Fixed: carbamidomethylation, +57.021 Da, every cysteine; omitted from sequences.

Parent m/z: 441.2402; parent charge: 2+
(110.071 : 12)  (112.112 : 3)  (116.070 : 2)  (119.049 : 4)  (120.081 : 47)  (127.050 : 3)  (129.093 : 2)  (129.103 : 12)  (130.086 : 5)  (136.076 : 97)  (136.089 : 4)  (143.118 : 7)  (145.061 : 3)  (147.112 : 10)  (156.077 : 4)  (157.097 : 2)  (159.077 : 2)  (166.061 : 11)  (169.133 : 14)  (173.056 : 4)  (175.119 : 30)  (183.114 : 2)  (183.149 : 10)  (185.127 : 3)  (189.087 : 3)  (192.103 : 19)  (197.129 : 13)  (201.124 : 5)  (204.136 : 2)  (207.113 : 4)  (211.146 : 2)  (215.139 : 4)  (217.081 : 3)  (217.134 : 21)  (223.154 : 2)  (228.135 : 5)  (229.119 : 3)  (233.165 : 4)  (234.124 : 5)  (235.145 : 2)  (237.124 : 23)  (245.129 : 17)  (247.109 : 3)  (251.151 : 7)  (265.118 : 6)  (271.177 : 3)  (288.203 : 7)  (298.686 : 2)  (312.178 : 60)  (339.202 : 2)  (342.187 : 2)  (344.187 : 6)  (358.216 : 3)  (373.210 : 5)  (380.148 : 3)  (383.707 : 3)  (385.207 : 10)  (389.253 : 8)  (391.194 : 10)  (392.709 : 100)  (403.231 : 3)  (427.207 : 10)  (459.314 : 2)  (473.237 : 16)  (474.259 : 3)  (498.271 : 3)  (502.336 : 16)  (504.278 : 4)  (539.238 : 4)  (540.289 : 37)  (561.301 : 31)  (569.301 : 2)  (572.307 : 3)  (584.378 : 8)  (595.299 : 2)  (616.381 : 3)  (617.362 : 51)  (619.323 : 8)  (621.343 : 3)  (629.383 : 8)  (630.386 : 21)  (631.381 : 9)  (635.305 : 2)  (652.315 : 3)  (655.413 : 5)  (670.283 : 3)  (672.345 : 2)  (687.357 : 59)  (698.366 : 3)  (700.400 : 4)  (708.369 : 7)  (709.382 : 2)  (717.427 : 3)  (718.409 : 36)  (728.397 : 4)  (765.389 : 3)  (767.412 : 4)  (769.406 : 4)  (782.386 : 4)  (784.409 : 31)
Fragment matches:
m/z 175.119: y(1)
m/z 288.203: y(2)
m/z 389.253: y(3)
m/z 502.336: y(4)
m/z 617.362: y(5)
m/z 718.409: y(6)
m/z 265.118: b(2)
m/z 380.148: b(3)
m/z 271.177: y(2)-NH3
m/z 700.400: y(6)-H2O
m/z 247.109: b(2)-H2O
m/z 237.124: a(2)
m/z 136.076: imm. Y
Candidate peptides:
* YTN[Deamidated]LTLR 0.99
Modified residues: deamidation on N3; Chemical formula: C39H64N10O13; Calculated mass: 880.4654 Da; Precursor error: +0.5 ppm; Observed mass: 880.466 Da

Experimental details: Species: Mus musculus. Experimental condition: material: primary myoblasts; genotype: floxed control (Tnf flox); time: 2 days differentiation; extract: cytoplasmic protein fraction. enzyme=trypsin. Spectra from Orbitrap Exploris 480, fragmentation method HCD.